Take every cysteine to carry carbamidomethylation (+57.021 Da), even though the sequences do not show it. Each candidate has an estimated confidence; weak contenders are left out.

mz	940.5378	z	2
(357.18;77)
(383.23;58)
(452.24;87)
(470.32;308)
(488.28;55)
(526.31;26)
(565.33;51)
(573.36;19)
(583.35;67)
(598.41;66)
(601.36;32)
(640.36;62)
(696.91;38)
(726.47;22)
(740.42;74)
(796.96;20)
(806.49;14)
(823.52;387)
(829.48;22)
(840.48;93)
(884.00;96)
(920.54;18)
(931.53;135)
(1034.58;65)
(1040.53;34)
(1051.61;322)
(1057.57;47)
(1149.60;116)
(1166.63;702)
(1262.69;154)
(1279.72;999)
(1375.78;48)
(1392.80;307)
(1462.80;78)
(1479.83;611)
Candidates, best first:
1. ISSLSILDNNPQKPVVR 99%
Matched intensity: 89%; Precursor neutral mass: 1879.061 Da; Residues the ladder does not order: K13-R17
Labelled peaks: b4-18 (383.23), b5 (488.28), y9(2+) (526.31), a6 (573.36), b6-18 (583.35), y5 (598.41), b6 (601.36), y11(2+) (640.36), y12(2+) (696.91), y6 (726.47), y13(2+) (740.42), y14(2+) (796.96), y7-17 (806.49), y7 (823.52), b8 (829.48), y15(2+) (840.48), y16(2+) (884.00), y8-17 (920.54), parent-18(2+) (931.53), y9-17 (1034.58), b10-17 (1040.53), y9 (1051.61), y10-17 (1149.60), y10 (1166.63), y11-17 (1262.69), y11 (1279.72), y12-17 (1375.78), y12 (1392.80), y13-17 (1462.80), y13 (1479.83)

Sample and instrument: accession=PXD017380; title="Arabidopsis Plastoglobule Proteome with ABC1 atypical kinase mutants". The sample originates from Arabidopsis thaliana. Conditions of this sample: strain: Col-0; time: 2.5 weeks growth; medium: soil, 16 hour photoperiod. Protease: trypsin. Spectra were acquired on Q Exactive.